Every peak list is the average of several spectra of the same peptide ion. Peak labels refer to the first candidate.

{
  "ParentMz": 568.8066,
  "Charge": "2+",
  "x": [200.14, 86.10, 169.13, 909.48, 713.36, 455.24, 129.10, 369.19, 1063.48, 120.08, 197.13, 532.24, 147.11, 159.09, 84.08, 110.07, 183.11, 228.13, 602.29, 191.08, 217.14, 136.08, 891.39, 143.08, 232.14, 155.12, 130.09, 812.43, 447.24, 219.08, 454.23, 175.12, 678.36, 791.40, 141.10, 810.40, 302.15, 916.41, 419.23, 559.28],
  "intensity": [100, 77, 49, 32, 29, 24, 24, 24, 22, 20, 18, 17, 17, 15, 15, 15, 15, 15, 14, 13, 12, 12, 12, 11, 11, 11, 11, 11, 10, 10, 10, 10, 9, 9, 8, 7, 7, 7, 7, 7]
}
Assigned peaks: a2 (200.14), L/I immonium (86.10), PV-28 internal (169.13), y9 (909.48), y7 (713.36), y9^2 (455.24), y3 (369.19), PV internal (197.13), H immonium (110.07), b2 (228.13), y8 (812.43)
Likeliest peptide: NIPVGSTVHNV (fairly confident)
Modifications: none | Calculated monoisotopic mass: 1135.5986 Da | Explained intensity: 53% | Species: Escherichia coli | Stretches of unproven order: N1-I2, G5-V8, H9-V11

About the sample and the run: The sample is from Escherichia coli. Dissociation method: HCD.